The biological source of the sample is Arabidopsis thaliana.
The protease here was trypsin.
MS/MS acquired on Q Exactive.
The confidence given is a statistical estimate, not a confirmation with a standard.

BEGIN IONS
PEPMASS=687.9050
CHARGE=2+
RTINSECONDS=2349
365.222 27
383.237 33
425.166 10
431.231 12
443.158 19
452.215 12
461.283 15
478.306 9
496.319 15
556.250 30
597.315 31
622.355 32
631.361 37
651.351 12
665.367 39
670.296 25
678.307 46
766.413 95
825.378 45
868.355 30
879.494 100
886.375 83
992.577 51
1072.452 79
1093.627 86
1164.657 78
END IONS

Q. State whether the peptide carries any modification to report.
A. No, there is none to report.

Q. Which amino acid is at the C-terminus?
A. K, that is, lysine.

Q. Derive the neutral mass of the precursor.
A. A neutral mass of 1373.795 Da follows from (m/z − 1.00728) × 2.

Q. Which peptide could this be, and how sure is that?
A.
1. IPATIITGFLGSGK: confident

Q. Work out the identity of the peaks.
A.
  365.222 b4-H2O
  478.306 b5-H2O
  496.319 b5
  622.355 y13-H2O++
  631.361 y13++
  665.367 y7
  766.413 y8
  879.494 y9
  992.577 y10
  1093.627 y11
  1164.657 y12

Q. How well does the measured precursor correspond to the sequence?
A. Referenced to the computed m/z of 687.9032, the error is +2.6 ppm.

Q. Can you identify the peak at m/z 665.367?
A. Peak m/z 665.367 -> y7: the last 7 residues (GFLGSGK), charge 1+.

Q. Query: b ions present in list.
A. b5.